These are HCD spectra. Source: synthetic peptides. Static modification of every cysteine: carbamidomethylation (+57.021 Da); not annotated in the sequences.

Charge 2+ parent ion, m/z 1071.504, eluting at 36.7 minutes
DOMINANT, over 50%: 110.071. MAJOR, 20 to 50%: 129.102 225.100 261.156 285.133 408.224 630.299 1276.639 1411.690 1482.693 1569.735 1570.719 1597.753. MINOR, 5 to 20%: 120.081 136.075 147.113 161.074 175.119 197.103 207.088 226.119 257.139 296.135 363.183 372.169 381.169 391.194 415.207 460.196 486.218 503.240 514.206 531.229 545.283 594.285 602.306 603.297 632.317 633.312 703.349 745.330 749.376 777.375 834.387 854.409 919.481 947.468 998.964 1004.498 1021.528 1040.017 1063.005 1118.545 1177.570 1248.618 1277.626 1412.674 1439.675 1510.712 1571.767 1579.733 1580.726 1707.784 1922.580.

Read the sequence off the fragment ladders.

The precursor has m/z 1071.504 and charge 2+, which gives a neutral mass of 2140.993 Da.

y ions read from the C-terminal end; the starting point is water plus a proton (19.018):
y1 147.113: +128.095 = K
y2 261.156: +114.043 = N
y3 408.224: +147.068 = F
y4 545.283: +137.059 = H
y5 632.317: +87.034 = S
y6 703.349: +71.032 = A
Beyond the last y ion, up to the whole peptide (MH+): 1438.65 = residues not identified by this step

b ladder, read from the N-terminal end, beginning with a proton (1.007):
b? 460.196: +459.189 = residues not identified by this step
b? 531.229: +71.033 = A
b? 630.299: +99.070 = V
b? 777.375: +147.076 = F
b? 834.387: +57.012 = G
b? 947.468: +113.081 = L/I
b? 1004.498: +57.030 = G
b? 1118.545: +114.047 = N
b? 1439.675: +321.130 = residues not identified by this step
b? 1510.712: +71.037 = A
b? 1597.753: +87.041 = S

Sequence with mass gaps: [459.189]AVFGLGN[321.130]ASHFNK. Each L may be isoleucine.

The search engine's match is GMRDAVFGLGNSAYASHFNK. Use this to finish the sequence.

GMRD accounts for the 459.189 gap (calc. 459.190).
SAY accounts for the 321.130 gap (calc. 321.132).
The whole peptide comes to 2141.011 Da, against 2140.993 measured.

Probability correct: 0.90
Peaks accounted for: 147.11 (y1); 261.16 (y2); 408.22 (y3); 545.28 (y4); 632.32 (y5); 703.35 (y6); 460.20 (b4); 531.23 (b5); 630.30 (b6); 777.38 (b7); 834.39 (b8); 947.47 (b9); 1004.50 (b10); 1118.55 (b11); 603.30 (b12^2+); 1439.68 (b14); 1510.71 (b15); 1597.75 (b16); 129.10 (y1-H2O); 391.19 (y3-NH3); 514.21 (b5-NH3); 594.29 (b12-H2O^2+); 1579.73 (b16-H2O); 1580.73 (b16-NH3); 161.07 (a2); 503.24 (a5); 602.31 (a6); 749.38 (a7); 919.48 (a9); 1063.01 (p-NH3^2+); 197.10 (SH-CO internal); 207.09 (SH-H2O internal); 225.10 (SH internal); 257.14 (HF-CO internal); 285.13 (HF internal); 296.14 (ASH internal); 372.17 (SHF internal); 110.07 (immonium H); 120.08 (immonium F); 136.08 (immonium Y)